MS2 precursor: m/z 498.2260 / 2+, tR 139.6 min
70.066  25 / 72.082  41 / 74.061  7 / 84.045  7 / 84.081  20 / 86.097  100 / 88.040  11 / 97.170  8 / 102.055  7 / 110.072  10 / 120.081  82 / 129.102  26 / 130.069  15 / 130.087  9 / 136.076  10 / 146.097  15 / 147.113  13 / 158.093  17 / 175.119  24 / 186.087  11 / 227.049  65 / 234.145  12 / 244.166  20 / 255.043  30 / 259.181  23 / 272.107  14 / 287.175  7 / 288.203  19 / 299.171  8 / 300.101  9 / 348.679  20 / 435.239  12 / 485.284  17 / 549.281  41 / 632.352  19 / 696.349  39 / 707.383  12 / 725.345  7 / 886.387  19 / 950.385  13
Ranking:
  C[+125.0477]AFNM[+15.9949]LR - 99%
Mass error: +1.0 ppm | Source protein: Nuclear pore complex protein Nup205 (Nup205, Q8IQV9) | Species: Drosophila melanogaster | Observed mass: 994.437 Da | Stretches of unproven order: C1-A2
Assigned peaks:
ion	m/z
y1+ +R	175.119
y2+ +L	288.203
y3+ +M[+15.9949]	435.239
y4+ +N	549.281
y5+ +F	696.349
y5++	348.679
b2+ +C[+125.0477]A	300.101
y1-NH3+	158.093
y4-CH4SO+	485.284
y5-CH4SO+	632.352
a2+	272.107
immonium L/I	86.097
immonium F	120.081

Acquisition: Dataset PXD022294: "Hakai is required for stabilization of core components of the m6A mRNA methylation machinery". Organism of origin: Drosophila melanogaster. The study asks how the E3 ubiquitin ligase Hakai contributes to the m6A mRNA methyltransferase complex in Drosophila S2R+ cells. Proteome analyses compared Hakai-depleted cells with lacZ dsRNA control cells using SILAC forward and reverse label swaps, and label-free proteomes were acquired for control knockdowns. Conditions of this sample: strain: S2R+; material: cells; genotype: control knockdown (lacZ dsRNA). Proteolysis: trypsin. The peptide ions were fragmented by HCD; the mass spectrometer was Q Exactive Plus.